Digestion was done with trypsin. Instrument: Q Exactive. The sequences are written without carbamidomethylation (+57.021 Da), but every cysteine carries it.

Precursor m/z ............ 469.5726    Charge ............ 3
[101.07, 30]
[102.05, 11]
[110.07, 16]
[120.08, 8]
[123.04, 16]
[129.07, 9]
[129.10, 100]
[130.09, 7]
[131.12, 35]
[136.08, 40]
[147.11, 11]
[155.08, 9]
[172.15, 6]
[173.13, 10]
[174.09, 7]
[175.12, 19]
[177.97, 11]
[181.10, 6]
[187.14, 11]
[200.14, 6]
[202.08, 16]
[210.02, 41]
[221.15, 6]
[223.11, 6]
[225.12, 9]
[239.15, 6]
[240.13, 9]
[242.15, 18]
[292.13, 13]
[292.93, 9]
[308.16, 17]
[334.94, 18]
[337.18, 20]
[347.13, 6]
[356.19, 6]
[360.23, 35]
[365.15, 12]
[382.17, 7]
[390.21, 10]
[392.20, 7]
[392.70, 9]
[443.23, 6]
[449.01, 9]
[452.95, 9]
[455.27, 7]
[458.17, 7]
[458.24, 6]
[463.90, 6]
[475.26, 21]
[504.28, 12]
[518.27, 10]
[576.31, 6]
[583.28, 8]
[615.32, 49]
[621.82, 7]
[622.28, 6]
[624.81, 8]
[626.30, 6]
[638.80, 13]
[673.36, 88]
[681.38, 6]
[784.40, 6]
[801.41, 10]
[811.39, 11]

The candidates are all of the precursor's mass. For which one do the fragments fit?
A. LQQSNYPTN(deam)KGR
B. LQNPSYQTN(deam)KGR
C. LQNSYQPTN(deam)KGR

C fits best.

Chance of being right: 99%
Marked peaks: immonium Q at 101.07, immonium Y at 136.08, y(1)+ at 175.12, b(2)-NH3+ at 225.12, b(2)+ at 242.15, y(6)++ at 337.18, internal NSY-H2O at 347.13, b(3)+ at 356.19, y(3)+ at 360.23, internal NSY at 365.15, y(7)-H2O++ at 392.20, y(7)-NH3++ at 392.70, b(4)+ at 443.23, y(4)-NH3+ at 458.24, p-NH3+++ at 463.90, y(4)+ at 475.26, y(5)+ at 576.31, y(10)++ at 583.28, y(11)-NH3++ at 638.80, y(6)+ at 673.36, y(7)-NH3+ at 784.40, y(7)+ at 801.41